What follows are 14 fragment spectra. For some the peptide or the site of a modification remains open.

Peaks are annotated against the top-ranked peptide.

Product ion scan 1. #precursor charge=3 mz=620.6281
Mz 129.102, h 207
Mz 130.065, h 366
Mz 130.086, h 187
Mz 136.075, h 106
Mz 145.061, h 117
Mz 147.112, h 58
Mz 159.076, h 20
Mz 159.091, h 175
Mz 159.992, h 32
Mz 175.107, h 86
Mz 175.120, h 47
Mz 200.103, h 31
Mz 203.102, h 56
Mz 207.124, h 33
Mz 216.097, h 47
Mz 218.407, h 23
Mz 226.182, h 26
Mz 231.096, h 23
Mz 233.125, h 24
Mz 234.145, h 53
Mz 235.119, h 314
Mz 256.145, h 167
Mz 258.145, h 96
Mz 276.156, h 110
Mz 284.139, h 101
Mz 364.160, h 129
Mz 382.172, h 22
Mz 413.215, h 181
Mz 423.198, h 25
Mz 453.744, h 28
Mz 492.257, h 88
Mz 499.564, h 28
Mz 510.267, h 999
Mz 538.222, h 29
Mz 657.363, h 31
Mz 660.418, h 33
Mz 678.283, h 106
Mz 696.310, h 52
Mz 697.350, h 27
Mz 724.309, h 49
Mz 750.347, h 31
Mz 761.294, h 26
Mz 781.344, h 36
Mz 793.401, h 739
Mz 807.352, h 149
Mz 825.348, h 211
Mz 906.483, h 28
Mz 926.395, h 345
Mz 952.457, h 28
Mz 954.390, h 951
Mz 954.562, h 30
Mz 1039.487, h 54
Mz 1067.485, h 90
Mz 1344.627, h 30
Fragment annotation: no assignments
Sequence: no peptide assigned

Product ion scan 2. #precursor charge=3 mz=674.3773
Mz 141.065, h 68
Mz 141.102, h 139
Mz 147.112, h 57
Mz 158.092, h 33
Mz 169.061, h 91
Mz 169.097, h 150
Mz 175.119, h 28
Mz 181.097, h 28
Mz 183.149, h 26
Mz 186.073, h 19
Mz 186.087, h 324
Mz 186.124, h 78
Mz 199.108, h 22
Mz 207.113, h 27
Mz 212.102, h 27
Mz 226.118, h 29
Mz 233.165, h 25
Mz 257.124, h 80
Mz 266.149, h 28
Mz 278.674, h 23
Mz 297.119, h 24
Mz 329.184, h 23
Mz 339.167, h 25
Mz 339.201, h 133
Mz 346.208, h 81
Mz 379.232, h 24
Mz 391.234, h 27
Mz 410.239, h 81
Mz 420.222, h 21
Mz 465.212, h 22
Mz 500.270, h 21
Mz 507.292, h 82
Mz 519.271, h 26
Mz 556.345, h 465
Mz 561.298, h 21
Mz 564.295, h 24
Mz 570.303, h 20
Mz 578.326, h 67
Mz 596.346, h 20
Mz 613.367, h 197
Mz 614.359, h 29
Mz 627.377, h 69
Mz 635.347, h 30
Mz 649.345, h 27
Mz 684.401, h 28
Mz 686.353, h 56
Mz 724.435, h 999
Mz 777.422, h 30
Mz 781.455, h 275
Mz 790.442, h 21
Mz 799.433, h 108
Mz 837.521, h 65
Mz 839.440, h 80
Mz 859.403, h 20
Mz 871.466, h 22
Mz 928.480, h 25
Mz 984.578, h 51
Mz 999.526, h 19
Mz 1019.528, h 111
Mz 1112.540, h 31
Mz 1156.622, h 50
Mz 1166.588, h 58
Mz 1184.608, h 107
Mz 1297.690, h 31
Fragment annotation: y1 +K = 147.112, y3 +QA = 346.208, y5 +PI = 556.345, y5²⁺ = 278.674, y6 +A = 627.377, y7 +P = 724.435, y8 +I = 837.521, y9 +F = 984.578, y14²⁺ = 790.442, b2 +AN = 186.087, b3 +A = 257.124, b8 = 839.440, b8²⁺ = 420.222, b10²⁺ +PT = 519.271, b11 +F = 1184.608, b12 +I = 1297.690, b12²⁺ = 649.345, y3-NH3 = 329.184, b2-NH3 = 169.061, b4-NH3 = 297.119, b10-H2O = 1019.528, b11-H2O = 1166.588, a2 = 158.092, internal-PA-CO = 141.102, internal-PA = 169.097, internal-PT-H2O = 181.097, internal-GK = 186.124, internal-PT = 199.108, internal-PAP = 266.149, internal-PIQ = 339.201, internal-IPAP = 379.232, internal-APIQ = 410.239, internal-PAPIQ = 507.292, internal-PAPIQA = 578.326
Sequence: ANAGKPK(cam)DPTFIPAPIQAK
How sure: tentative, 45%
Alternatives: ANAGKPKD(cam)PTFIPAPIQAK, doubtful, 20%; ANAGK(cam)PKDPTFIPAPIQAK, doubtful, 5%
The peaks do not settle the modification site.

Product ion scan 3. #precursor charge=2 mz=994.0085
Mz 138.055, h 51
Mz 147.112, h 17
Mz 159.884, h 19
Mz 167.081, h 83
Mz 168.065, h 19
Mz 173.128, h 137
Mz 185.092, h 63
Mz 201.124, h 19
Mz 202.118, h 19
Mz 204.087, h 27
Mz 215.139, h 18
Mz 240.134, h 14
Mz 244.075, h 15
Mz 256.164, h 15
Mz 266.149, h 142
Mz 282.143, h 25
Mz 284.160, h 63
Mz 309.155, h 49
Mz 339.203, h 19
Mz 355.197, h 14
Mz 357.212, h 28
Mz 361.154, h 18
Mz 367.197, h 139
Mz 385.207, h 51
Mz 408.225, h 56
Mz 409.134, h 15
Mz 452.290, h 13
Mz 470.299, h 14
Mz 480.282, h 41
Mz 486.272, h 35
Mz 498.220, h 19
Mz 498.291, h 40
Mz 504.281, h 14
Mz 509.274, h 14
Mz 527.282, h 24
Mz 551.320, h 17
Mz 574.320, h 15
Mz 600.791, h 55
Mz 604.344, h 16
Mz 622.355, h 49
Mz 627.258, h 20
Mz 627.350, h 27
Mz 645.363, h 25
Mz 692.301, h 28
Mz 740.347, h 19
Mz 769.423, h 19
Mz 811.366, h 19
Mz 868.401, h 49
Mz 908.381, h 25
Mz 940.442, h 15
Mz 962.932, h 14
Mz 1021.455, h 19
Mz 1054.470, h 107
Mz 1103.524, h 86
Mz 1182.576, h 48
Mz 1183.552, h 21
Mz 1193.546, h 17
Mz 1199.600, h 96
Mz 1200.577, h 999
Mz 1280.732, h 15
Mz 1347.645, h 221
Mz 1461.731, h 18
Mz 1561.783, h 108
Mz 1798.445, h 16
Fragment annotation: y1 +K = 147.112, y5 = 574.320, y10 = 1103.524, y11 +P = 1200.577, y11²⁺ = 600.791, y12 +F = 1347.645, y14 +TL = 1561.783, b3 +AAP = 240.134, b6 +SVT = 527.282, y11-NH3 = 1183.552, b4-H2O = 309.155, b5-H2O = 408.225, b6-H2O = 509.274, b7-H2O = 622.355, b8-H2O = 769.423, internal-PS-H2O = 167.081, internal-VT-CO = 173.128, internal-PS = 185.092, internal-VT = 201.124, internal-TL = 215.139, internal-PSV-H2O = 266.149, internal-PPS = 282.143, internal-PSV = 284.160, internal-APSV = 355.197, internal-PSVT = 385.207, internal-PPSSE = 498.220, internal-PSVTL = 498.291, internal-PPSSEE = 627.258, internal-PSVTLF = 645.363
Sequence: AAPSVTLFPPSSEELQAN(deam)K
How sure: leaning, 70%
Alternatives: AAPSVTLFPPSSEELQ(deam)ANK, doubtful, 20%
The peaks do not settle the modification site.

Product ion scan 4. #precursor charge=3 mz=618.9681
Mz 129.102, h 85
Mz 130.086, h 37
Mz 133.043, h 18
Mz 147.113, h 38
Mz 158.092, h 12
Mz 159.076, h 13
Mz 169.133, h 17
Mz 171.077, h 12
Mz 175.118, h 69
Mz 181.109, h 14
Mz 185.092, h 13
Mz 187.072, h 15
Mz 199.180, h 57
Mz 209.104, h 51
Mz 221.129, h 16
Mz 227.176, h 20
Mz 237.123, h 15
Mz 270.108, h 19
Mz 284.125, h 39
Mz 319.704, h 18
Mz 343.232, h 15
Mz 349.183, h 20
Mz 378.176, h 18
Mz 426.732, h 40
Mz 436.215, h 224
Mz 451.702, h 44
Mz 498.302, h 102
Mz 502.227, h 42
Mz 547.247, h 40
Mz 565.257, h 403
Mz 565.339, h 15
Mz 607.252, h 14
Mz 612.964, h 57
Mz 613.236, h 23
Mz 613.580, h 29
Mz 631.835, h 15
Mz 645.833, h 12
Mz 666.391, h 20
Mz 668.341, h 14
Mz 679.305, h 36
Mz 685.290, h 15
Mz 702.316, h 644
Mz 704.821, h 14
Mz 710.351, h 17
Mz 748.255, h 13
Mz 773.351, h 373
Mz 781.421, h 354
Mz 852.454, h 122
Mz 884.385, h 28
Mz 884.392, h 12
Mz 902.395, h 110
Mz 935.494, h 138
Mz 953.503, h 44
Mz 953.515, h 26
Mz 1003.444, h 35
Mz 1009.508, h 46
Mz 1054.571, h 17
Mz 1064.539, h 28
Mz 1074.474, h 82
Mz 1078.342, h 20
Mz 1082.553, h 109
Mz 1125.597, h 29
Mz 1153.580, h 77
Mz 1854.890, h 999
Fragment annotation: no assignments
Sequence: none found

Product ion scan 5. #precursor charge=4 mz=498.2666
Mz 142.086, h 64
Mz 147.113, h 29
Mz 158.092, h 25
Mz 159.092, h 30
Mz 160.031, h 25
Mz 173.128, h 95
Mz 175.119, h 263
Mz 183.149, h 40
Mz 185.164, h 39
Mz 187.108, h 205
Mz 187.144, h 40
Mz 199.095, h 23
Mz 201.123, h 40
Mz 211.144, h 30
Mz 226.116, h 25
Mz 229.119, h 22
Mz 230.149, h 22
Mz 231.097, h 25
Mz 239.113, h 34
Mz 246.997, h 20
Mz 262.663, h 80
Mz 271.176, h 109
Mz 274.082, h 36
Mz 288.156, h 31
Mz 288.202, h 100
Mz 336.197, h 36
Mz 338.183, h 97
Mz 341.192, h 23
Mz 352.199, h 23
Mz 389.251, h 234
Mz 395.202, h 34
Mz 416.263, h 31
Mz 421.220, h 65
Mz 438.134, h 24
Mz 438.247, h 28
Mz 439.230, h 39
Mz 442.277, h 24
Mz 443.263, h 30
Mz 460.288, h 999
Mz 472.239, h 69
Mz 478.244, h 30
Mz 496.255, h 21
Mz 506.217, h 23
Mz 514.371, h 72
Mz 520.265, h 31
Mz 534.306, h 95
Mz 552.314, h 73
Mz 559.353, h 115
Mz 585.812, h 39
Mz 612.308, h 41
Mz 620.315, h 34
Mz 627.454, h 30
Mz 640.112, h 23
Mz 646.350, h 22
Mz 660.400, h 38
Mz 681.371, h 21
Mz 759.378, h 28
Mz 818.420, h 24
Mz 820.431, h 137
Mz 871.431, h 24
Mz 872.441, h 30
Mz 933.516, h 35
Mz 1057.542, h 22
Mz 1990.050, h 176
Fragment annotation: y1 +R = 175.119, y2 +L = 288.202, y3 +T = 389.251, y4 +A = 460.288, y5 +V = 559.353, y6 +T = 660.400, y7 +C(cam) = 820.431, y8 +L = 933.516, b2 +SL = 201.123, b3 +H = 338.183, b4 +T = 439.230, b5 +L = 552.314, b8 +FGD = 871.431, b10²⁺ +K(cm)L = 585.812, y1-NH3 = 158.092, y2-NH3 = 271.176, y4-H2O = 442.277, y4-NH3 = 443.263, y14-NH3²⁺ = 818.420, b4-H2O = 421.220, b5-H2O = 534.306, b6-H2O = 681.371, b6-H2O²⁺ = 341.192, b9-H2O²⁺ = 520.265, a2 = 173.128, prec = 1990.050, internal-HT = 239.113, internal-LHT = 352.199, internal-GDK(cm)L = 472.239
Sequence: SLHTLFGDK(cm)LC(cam)TVATLR
How sure: leaning, 75%

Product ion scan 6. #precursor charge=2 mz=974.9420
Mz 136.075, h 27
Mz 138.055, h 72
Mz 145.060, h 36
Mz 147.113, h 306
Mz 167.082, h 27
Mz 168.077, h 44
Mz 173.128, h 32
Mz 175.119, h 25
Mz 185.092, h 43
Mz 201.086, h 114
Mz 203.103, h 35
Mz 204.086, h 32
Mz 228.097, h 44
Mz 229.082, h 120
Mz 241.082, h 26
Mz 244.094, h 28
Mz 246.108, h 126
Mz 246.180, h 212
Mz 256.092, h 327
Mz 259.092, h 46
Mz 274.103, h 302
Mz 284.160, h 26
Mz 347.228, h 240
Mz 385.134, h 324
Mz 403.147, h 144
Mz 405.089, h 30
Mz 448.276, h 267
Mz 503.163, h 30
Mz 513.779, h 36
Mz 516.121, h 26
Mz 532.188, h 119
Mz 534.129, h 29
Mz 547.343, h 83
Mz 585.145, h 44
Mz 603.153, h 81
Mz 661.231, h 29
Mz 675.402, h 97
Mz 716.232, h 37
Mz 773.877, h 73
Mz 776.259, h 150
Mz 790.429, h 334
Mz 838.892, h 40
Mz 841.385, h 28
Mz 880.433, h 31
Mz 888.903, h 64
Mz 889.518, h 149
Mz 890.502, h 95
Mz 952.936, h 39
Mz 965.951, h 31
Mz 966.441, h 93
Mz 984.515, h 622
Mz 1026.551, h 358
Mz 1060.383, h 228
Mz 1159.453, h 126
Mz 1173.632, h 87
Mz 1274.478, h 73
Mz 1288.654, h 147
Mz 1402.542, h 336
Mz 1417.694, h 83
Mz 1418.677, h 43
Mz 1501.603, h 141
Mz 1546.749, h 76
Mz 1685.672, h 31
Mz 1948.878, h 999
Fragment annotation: y1 +K = 147.113, y2 +V = 246.180, y3 +T = 347.228, y4 +T = 448.276, y5 +V = 547.343, y6 +Q = 675.402, y7 +D = 790.429, y9 +HV = 1026.551, y9²⁺ = 513.779, y10 +F = 1173.632, y11 +D = 1288.654, y12 +E = 1417.694, y13 +E = 1546.749, y13²⁺ = 773.877, b2 +(cam)-DT = 274.103, b3 +E = 403.147, b4 +E = 532.188, b5 +E = 661.231, b6 +D = 776.259, b8 +FH = 1060.383, b9 +V = 1159.453, b10 +D = 1274.478, b11 +Q = 1402.542, b12 +V = 1501.603, b2-H2O = 256.092, b3-H2O = 385.134, a1 = 145.060, a2 = 246.108, prec = 1948.878, internal-TT-H2O = 185.092, internal-TT = 203.103, internal-EE-H2O = 241.082, internal-DQ = 244.094, internal-EE = 259.092, internal-EEED = 503.163
Sequence: (cam)-DTEEEDFHVDQVTTVK
How sure: leaning, 70%

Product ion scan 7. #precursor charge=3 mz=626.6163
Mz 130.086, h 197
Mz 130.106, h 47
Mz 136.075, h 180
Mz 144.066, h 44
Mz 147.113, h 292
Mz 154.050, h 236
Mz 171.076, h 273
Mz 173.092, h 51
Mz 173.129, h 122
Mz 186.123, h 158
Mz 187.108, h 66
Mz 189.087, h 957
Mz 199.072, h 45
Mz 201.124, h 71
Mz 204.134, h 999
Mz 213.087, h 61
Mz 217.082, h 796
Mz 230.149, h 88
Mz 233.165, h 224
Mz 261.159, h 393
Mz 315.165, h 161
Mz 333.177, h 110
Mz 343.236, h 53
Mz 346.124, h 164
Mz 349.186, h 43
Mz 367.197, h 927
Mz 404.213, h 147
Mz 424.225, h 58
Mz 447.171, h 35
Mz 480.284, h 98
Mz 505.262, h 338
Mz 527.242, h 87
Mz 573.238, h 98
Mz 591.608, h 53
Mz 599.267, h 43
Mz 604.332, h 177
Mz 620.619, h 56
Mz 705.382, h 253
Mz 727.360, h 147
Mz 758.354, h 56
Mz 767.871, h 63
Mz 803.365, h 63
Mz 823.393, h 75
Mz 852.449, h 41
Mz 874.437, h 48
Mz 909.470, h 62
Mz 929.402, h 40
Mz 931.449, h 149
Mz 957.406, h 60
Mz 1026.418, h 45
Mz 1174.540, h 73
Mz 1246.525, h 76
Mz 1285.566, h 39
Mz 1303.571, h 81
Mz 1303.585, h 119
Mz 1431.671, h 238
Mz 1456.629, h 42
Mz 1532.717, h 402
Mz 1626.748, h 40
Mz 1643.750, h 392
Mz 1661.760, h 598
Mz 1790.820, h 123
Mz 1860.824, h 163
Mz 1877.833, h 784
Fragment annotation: y1 +K = 147.113, y2 +G = 204.134, y3 +E = 333.177, y4 +A = 404.213, y5 +T = 505.262, y6 +V = 604.332, y7 +T = 705.382, y8 +F = 852.449, y9 +G = 909.470, y11 +NE(na) = 1174.540, y12 +E = 1303.571, y13 +K = 1431.671, y14 +T = 1532.717, y15 +E = 1661.760, y16 +E = 1790.820, b2 +SE = 217.082, b3 +E = 346.124, b4 +T = 447.171, y1-NH3 = 130.086, y2-H2O = 186.123, y2-NH3 = 187.108, y3-H2O = 315.165, y12-H2O = 1285.566, y14-NH3²⁺ = 758.354, y15-H2O = 1643.750, b2-H2O = 199.072, b13-H2O = 1456.629, a2 = 189.087, prec-H2O³⁺ = 620.619, prec = 1877.833, internal-TA = 173.092, internal-TV-CO = 173.129, internal-TV = 201.124, internal-TK = 230.149
Sequence: SEETKENEGFTVTAEGK with a sodium ion in place of a proton (+21.982 Da); the site is not settled
How sure: fairly confident, 90%

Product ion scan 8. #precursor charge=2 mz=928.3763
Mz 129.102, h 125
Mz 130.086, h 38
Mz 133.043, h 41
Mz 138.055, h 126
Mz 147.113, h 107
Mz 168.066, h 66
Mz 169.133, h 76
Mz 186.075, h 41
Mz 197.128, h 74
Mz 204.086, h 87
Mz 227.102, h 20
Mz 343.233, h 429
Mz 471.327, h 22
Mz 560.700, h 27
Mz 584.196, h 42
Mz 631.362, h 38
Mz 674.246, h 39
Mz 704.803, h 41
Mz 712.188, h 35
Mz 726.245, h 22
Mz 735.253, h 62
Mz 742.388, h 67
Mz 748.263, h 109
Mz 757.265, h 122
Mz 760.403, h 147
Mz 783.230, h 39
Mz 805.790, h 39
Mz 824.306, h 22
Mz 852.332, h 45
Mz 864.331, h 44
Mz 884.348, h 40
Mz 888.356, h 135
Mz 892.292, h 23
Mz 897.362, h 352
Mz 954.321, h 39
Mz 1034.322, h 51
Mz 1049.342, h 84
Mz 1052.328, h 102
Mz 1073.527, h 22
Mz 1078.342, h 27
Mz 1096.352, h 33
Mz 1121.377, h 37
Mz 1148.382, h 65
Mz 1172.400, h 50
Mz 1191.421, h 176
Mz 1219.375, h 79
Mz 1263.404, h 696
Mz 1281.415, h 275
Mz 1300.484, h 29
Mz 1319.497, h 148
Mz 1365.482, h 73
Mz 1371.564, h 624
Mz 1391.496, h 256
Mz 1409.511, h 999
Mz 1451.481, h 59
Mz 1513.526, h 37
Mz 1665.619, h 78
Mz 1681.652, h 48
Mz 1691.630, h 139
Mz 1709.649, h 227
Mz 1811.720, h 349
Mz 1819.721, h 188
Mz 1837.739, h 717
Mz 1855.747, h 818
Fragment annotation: y1 +K = 147.113, y3 +PV = 343.233, y4 +K = 471.327, y5 +C(cam) = 631.362, y6 +E = 760.403, y9 +PTD = 1073.527, y12²⁺ +PE(ca)A = 704.803, b6 = 712.188, b7 +A = 783.230, b10 +PTD = 1096.352, b13 +EC(cam)K = 1513.526, b13²⁺ = 757.265, b14²⁺ +P = 805.790, b15 +V = 1709.649, y1-H2O = 129.102, y1-NH3 = 130.086, y6-H2O = 742.388, b10-H2O = 1078.342, b13-H2O²⁺ = 748.263, b15-H2O = 1691.630, a15 = 1681.652, prec = 1855.747, immonium C(cam) = 133.043
Sequence: EGTC(cam)PEAPTDEC(cam)KPVK plus a calcium ion in place of two protons (+37.947 Da), site not determined
How sure: fairly confident, 90%

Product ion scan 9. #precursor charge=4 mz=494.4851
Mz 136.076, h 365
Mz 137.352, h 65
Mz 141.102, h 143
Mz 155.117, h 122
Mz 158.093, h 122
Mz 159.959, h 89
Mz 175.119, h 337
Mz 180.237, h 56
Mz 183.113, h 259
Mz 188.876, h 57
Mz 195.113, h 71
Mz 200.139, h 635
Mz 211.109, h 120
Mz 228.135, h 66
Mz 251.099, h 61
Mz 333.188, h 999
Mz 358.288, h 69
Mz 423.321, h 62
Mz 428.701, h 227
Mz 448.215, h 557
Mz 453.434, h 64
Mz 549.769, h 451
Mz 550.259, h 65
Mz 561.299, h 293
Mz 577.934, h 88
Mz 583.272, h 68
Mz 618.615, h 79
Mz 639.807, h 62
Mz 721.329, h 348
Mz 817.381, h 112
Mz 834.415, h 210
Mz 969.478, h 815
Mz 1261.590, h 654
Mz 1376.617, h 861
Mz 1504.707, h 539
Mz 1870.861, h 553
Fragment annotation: y1 +R = 175.119, y3 +GT = 333.188, y4 +D = 448.215, y5 +L = 561.299, y6 +C(cam) = 721.329, y7 +L = 834.415, y9²⁺ +E(na)L = 549.769, y10 +Y = 1261.590, y11 +D = 1376.617, y12 +K = 1504.707, y13²⁺ +E = 817.381, y14³⁺ +N = 583.272, b2 +NL = 228.135, y1-NH3 = 158.093, b2-NH3 = 211.109, a2 = 200.139, immonium Y = 136.076
Sequence: NLNEKDYELLC(cam)LDGTR, carrying a sodium ion in place of a proton (+21.982 Da) at an undetermined site
How sure: fairly confident, 90%

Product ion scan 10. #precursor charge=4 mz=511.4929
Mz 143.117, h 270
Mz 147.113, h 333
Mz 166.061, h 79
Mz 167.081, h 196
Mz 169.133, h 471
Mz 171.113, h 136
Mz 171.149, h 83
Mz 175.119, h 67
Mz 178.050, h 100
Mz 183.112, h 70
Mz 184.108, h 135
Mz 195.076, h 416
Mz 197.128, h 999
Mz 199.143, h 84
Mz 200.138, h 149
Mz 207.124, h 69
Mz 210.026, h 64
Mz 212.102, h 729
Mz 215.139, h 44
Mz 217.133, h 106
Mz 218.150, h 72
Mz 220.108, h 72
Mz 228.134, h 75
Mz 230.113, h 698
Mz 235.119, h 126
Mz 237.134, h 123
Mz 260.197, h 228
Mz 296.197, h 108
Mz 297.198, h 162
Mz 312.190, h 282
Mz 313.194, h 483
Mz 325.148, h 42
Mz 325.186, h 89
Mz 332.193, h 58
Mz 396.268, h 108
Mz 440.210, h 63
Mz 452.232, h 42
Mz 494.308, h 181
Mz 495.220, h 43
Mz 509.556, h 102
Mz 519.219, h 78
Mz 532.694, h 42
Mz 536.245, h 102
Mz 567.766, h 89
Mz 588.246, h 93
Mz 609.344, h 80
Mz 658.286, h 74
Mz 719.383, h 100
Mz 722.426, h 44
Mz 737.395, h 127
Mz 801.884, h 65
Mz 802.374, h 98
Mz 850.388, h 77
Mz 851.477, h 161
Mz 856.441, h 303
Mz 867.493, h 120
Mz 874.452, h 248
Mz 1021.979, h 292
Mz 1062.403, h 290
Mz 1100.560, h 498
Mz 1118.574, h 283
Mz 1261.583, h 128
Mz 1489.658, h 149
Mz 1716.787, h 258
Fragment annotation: no assignments
Sequence: unidentified

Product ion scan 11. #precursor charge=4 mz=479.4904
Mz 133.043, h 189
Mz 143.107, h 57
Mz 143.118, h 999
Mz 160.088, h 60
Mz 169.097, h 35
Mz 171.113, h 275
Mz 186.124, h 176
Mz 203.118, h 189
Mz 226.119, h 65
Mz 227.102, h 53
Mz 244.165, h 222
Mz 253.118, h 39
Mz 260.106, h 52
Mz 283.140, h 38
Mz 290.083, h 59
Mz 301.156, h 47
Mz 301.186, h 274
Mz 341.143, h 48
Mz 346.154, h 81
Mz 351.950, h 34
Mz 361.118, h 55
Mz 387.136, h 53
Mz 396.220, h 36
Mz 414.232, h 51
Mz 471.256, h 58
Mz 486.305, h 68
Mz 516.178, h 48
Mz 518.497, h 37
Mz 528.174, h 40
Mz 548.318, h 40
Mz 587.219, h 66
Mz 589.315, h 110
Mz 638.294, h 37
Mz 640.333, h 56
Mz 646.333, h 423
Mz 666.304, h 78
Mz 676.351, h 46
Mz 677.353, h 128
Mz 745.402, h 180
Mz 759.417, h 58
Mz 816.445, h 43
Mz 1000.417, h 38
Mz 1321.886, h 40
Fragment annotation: y2 +PK = 244.165, y4 +GK(cam) = 486.305, y5 +C(cam) = 646.333, y6 +V = 745.402, y7 +A = 816.445, y11²⁺ = 666.304, b2 +AV = 171.113, b5 +GDK = 471.256, a2 = 143.118, internal-PE = 227.102, internal-VC(cam) = 260.106, internal-EC(cam) = 290.083, internal-C(cam)EA = 361.118, internal-PEC(cam) = 387.136, internal-GDKL = 414.232, internal-PEC(cam)E = 516.178, immonium C(cam) = 133.043
Sequence: AVGDKLPEC(cam)EAVC(cam)GK(cam)PK
How sure: tentative, 60%
Alternatives: AVGDKLPEC(cam)EAVC(cam)GKPK(cam), doubtful, 10%
The peaks do not settle the modification site.

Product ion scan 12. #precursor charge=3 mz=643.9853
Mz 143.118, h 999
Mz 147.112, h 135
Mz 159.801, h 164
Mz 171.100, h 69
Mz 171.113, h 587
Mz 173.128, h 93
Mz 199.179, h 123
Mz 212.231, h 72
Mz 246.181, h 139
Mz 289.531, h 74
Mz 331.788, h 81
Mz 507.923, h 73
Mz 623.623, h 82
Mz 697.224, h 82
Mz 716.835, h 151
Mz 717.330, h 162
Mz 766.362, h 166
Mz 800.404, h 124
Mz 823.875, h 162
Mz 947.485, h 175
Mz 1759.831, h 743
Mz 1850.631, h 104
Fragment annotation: y1 +K = 147.112, y2 +V = 246.181, y14²⁺ = 716.835, y15²⁺ +V = 766.362, y16²⁺ +D = 823.875, y17 +L = 1759.831, b2 +AV = 171.113, a2 = 143.118
Sequence: AVLDVFEEGTEASAATAVK and a sodium ion in place of a proton (+21.982 Da), position not fixed by the fragments
How sure: tentative, 40%

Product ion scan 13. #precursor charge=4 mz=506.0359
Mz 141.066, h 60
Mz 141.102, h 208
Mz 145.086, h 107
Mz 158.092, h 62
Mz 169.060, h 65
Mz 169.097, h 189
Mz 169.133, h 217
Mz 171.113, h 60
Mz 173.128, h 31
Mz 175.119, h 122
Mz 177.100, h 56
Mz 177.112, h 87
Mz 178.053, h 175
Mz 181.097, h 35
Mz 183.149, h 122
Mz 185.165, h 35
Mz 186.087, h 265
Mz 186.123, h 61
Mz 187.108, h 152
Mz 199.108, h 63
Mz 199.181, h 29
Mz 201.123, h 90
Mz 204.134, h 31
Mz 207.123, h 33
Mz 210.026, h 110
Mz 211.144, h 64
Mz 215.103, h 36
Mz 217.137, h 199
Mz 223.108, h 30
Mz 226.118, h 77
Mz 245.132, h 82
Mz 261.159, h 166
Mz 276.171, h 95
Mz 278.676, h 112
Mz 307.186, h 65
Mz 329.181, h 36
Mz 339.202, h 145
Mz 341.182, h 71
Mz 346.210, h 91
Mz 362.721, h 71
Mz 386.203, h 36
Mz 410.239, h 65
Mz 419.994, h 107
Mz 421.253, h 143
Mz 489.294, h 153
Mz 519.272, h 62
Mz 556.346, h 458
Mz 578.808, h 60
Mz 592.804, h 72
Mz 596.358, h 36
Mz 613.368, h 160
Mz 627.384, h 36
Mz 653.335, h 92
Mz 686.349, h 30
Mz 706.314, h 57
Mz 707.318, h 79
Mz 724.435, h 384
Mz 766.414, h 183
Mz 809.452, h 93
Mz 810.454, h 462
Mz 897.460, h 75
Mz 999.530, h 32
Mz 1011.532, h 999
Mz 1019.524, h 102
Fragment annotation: y3 +QAK = 346.210, y5 +PI = 556.346, y5²⁺ = 278.676, y6 +A = 627.384, y7 +P = 724.435, y7²⁺ = 362.721, b2 +AN = 186.087, b10²⁺ = 519.272, b11²⁺ +F = 592.804, y2-NH3 = 201.123, y3-NH3 = 329.181, b2-NH3 = 169.060, b10-H2O = 1019.524, a2 = 158.092, internal-PIQ = 339.202, internal-PKD = 341.182, internal-APIQ = 410.239, internal-PKDPTF = 686.349
Sequence: ANAGK(cam)PKDPTFIPAPIQAK
How sure: doubtful, 15%
Alternatives: ANAGKPK(cam)DPTFIPAPIQAK, doubtful, 15%; ANAGKPKD(cam)PTFIPAPIQAK, doubtful, 5%
The peaks do not settle the modification site.

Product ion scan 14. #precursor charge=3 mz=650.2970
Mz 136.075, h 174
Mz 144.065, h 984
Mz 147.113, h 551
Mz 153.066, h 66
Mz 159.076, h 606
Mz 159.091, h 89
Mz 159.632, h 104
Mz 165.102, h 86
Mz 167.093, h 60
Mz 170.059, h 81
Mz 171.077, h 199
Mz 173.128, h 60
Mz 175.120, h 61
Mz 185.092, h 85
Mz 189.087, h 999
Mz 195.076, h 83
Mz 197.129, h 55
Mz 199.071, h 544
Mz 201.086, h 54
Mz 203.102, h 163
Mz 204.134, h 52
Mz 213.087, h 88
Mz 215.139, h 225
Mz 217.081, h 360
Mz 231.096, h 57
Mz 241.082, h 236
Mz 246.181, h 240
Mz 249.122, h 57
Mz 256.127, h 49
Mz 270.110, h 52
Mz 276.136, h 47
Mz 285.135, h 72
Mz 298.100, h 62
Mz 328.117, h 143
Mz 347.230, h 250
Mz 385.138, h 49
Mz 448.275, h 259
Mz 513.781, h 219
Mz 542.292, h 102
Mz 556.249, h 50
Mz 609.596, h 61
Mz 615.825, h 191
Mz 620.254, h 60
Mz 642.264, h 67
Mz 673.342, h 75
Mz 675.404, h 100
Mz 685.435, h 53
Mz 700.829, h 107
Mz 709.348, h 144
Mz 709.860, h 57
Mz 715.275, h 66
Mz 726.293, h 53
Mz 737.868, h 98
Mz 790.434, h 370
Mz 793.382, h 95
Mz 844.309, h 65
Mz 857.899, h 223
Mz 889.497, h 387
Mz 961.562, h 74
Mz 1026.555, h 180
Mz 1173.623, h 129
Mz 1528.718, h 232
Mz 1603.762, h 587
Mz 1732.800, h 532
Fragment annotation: y1 +K = 147.113, y2 +V = 246.181, y3 +T = 347.230, y4 +T = 448.275, y6 +QV = 675.404, y7 +D = 790.434, y8 +V = 889.497, y9 +H = 1026.555, y9²⁺ = 513.781, y10 +F = 1173.623, y11²⁺ +D(cam) = 673.342, y12²⁺ +E = 737.868, y13 +E = 1603.762, y14 +E = 1732.800, b2 +DT = 217.081, y13-H2O²⁺ = 793.382, y14-H2O²⁺ = 857.899, b2-H2O = 199.071, b3-H2O = 328.117, a2 = 189.087, internal-TT-H2O = 185.092, internal-TT = 203.102, internal-TE-H2O = 213.087, internal-TE = 231.096, internal-FH = 285.135, internal-D(cam)FHV = 556.249
Sequence: DTEEED(cam)FHVDQVTTVK
How sure: tentative, 40%
Alternatives: DTEE(cam)EDFHVDQVTTVK, doubtful, 15%; DTE(cam)EEDFHVDQVTTVK, doubtful, 10%; DTEEEDFH(cam)VDQVTTVK, doubtful, 5%
The peaks do not settle the modification site.

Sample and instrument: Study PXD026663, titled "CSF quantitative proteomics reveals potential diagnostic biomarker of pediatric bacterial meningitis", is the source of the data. This one is from Homo sapiens. Digestion of the proteins employed trypsin. MS instrument: Q Exactive. These are deconvoluted peaks, so an ion of higher charge, the precursor included, can appear at its 1+ m/z.